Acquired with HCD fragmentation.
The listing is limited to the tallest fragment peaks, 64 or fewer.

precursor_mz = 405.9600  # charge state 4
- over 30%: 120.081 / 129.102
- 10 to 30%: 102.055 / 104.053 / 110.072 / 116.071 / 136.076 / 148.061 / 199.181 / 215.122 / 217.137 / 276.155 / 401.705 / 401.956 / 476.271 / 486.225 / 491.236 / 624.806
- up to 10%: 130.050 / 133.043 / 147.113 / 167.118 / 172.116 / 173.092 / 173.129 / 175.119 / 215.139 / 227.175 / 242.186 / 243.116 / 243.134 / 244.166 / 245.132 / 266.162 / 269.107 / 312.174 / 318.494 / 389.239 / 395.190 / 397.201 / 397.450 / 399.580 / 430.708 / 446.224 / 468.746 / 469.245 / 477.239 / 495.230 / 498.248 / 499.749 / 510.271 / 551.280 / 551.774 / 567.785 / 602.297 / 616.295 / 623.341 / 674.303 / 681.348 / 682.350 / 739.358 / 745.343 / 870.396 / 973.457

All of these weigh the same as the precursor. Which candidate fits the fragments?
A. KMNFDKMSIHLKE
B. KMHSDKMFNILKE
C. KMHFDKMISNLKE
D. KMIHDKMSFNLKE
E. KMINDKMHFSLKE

E, i.e. KMINDKMHFSLKE. Matching the b and y ions to the spectrum gives 5 for A, 6 for B, 6 for C, 6 for D and 14 for E.

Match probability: 99%
Explained peaks: immonium E at 102.055 | immonium M at 104.053 | immonium H at 110.072 | immonium F at 120.081 | y1-H2O at 130.050 | y1 at 148.061 | b2-NH3 at 243.116 | y2 at 276.155 | y5++ at 312.174 | y3 at 389.239 | int KMH at 397.201 | p-NH3++++ at 401.705 | p-NH3++++ iso1 at 401.956 | y7++ at 446.224 | y4 at 476.271 | b8-NH3++ at 491.236 | y12+++ at 498.248 | b8++ at 499.749 | y8++ at 510.271 | y9++ at 567.785 | b5 at 602.297 | y10-NH3++ at 616.295 | y5 at 623.341 | y10++ at 624.806 | y11++ at 681.348